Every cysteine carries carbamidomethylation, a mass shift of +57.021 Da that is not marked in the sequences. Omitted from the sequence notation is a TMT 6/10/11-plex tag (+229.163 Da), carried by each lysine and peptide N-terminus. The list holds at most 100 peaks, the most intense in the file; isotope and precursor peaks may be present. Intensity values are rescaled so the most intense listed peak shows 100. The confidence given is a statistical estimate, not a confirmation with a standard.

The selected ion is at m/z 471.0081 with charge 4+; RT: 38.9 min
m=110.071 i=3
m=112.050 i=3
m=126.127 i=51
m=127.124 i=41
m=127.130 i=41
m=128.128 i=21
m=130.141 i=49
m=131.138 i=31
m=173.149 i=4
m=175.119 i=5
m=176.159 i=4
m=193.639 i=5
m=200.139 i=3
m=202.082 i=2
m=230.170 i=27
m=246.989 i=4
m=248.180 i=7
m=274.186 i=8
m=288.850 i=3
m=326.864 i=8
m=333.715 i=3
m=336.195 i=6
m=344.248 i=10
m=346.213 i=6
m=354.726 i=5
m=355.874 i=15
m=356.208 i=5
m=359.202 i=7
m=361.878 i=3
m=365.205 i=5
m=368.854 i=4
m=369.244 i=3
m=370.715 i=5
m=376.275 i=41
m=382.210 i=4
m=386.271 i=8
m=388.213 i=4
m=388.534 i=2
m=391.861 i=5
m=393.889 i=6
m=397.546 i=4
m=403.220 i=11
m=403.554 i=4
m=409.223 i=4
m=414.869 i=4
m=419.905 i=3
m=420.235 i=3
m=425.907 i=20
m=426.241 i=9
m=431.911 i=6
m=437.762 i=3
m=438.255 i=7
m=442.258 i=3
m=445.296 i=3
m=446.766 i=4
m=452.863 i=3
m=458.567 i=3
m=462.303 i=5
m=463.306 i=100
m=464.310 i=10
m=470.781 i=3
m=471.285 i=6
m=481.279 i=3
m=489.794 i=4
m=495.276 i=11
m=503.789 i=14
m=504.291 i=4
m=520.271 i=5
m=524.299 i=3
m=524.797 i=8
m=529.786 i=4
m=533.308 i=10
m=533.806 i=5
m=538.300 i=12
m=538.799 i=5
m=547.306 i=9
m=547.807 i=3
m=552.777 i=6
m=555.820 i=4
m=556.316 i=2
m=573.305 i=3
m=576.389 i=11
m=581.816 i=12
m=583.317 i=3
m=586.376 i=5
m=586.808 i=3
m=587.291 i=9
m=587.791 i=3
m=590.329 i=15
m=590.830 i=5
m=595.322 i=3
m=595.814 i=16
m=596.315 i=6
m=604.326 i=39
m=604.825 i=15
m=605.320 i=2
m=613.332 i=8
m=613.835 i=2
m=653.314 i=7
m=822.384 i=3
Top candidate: RPS[+79.9663]RPSNSNISK
Confidence in the match: confident
Mass error: -0.1 ppm
Share of listed intensity explained: 60%
Backbone bonds with an ion: 6 of 11
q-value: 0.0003
Protein: Putative ATP-dependent RNA helicase DHX57 (DHX57, Q6P158)
Position in protein: 72-83
Species: Homo sapiens
Measured neutral mass: 1880.003 Da
Residues whose order the peaks leave open: P2-R4, P5-N7, S8-N9
Labelled peaks:
126.13: reporter ion
127.12: reporter ion
127.13: reporter ion
128.13: reporter ion
130.14: reporter ion
131.14: reporter ion
193.64: b1^2
202.08: int SN
230.17: tag ion
354.73: b4-98^2
368.85: b7^3
376.28: y1
386.27: b1
445.30: y2-18
446.77: b6-98^2
463.31: y2
464.31: y2 M+1
503.79: b7-98^2
504.29: b7-98^2 M+1
529.79: y8-17^2
538.30: y8^2
538.80: y8^2 M+1
547.31: b8-98^2
547.81: b8-98^2 M+1
552.78: b7^2
576.39: y3
587.29: b8-18^2
587.79: b8-18^2 M+1
604.33: b9-98^2
604.83: b9-98^2 M+1
653.31: b9^2

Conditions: Sample organism: Homo sapiens. Protein digestion was performed with trypsin. Data acquired on Q Exactive.